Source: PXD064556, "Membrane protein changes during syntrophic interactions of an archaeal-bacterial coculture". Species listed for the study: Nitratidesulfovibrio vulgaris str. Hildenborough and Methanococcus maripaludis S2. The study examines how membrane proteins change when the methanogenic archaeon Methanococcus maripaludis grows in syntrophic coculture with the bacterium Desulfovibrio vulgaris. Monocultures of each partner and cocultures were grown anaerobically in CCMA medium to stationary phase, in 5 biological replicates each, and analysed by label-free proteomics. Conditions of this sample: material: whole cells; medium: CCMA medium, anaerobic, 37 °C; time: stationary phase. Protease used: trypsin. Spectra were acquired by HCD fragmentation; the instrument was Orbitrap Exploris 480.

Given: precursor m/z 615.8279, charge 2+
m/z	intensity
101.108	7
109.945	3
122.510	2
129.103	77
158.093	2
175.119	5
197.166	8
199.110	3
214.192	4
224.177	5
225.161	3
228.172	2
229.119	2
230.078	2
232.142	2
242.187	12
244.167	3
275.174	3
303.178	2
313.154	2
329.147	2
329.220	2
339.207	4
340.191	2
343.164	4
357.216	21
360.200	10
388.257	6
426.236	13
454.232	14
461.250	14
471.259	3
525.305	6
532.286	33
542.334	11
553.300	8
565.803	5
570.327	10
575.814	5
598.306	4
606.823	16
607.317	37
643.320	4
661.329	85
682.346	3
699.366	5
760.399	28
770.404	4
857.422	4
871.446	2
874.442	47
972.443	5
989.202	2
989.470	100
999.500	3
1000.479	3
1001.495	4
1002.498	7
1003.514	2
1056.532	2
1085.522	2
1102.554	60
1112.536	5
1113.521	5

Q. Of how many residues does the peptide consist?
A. 12 amino acid residues.

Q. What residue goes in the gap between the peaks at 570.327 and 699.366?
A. Observed difference: 129.039. Matching residue: glutamate (E). Residue mass: 129.043.

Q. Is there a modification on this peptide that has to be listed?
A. No.

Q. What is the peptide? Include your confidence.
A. KLDNVEATGAGR
Confidence: confident

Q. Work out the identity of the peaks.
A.
989.470	y10
661.329	y7
1102.554	y11
874.442	y9
607.317	precursor-NH3²⁺
532.286	y6
760.399	y8
357.216	b3
606.823	precursor-H2O²⁺
461.250	y5
454.232	b4-NH3
242.187	b2
542.334	a5
570.327	b5
360.200	y4
553.300	b5-NH3
101.108	a1
224.177	b2-H2O
699.366	b6
175.119	y1
972.443	y10-NH3
643.320	y7-H2O
339.207	b3-H2O
343.164	LDN internal
770.404	b7
857.422	y9-NH3
214.192	a2
225.161	b2-NH3
471.259	b4
682.346	b6-NH3
999.500	b10
329.147	DNV internal
158.093	y1-NH3
229.119	LD internal
232.142	y2
1085.522	y11-NH3
871.446	b8
230.078	DN internal
303.178	y3
340.191	b3-NH3
329.220	a3
1056.532	b11

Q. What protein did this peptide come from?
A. Iron-sulfur cluster-binding protein (DVU_3033, Q726S3, Nitratidesulfovibrio vulgaris), residues 669 to 680.

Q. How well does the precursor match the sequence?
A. Against the calculated m/z of 615.8255, the error is +3.9 ppm.

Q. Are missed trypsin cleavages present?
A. 1 missed, following K1.

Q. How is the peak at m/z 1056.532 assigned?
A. The peak at m/z 1056.532 is the ion b11, which here means the first 11 residues (KLDNVEATGAG), charge 1+.